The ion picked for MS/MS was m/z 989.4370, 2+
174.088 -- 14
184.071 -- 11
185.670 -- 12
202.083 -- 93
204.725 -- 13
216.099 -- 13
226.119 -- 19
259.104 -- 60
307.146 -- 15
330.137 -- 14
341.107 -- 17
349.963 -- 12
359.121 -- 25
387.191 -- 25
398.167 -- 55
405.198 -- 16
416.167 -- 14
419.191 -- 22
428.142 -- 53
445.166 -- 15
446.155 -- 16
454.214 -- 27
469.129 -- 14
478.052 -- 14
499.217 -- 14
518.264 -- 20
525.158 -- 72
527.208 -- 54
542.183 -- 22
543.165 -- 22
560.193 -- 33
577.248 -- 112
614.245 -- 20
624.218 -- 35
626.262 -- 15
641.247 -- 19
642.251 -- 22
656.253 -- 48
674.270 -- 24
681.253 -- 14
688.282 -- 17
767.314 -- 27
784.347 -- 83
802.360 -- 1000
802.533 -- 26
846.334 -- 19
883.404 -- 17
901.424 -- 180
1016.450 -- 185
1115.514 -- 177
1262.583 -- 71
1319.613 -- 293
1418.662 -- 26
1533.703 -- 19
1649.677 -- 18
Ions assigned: [(405.20, "y3"), (577.25, "y5"), (802.36, "y7"), (901.42, "y8"), (1016.45, "y9"), (1115.51, "y10"), (1262.58, "y11"), (1319.61, "y12"), (1418.66, "y13"), (1533.70, "y14"), (202.08, "b2"), (259.10, "b3"), (330.14, "b4"), (445.17, "b5"), (560.19, "b6"), (387.19, "y3-H2O"), (688.28, "y6-NH3"), (784.35, "y7-H2O"), (883.40, "y8-H2O"), (184.07, "b2-H2O"), (428.14, "b5-NH3"), (542.18, "b6-H2O"), (543.17, "b6-NH3"), (641.25, "b7-H2O"), (846.33, "b9-NH3"), (174.09, "a2"), (216.10, "internal SGA"), (226.12, "internal PQ"), (359.12, "internal GADD"), (398.17, "internal PQGD"), (419.19, "internal DVGF"), (527.21, "internal PQGDE"), (656.25, "internal PQGDEE")]
Potential peptides:
- NSGADDVGFVDVPQGDEEK: 0.99
Mods: none
Chemical formula: C82H124N22O35
Precursor error: -0.3 ppm
Intensity explained: 86%
Protein: Cathepsin L-like (LOC113506377, A0A7E5WWZ6)
Location: 227-245
Protein's organism: Trichoplusia ni

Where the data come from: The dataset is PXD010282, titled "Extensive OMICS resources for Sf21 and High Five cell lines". The study's record names Spodoptera frugiperda and Trichoplusia ni. Recorded for this sample: strain: High Five; material: cells; extract: tryptic peptides, high pH reversed-phase prefractionated; method: MaxQuant Andromeda peak list, HCD FTMS. Digestion protease: trypsin. These are deconvoluted peaks, so an ion of higher charge, the precursor included, can appear at its 1+ m/z.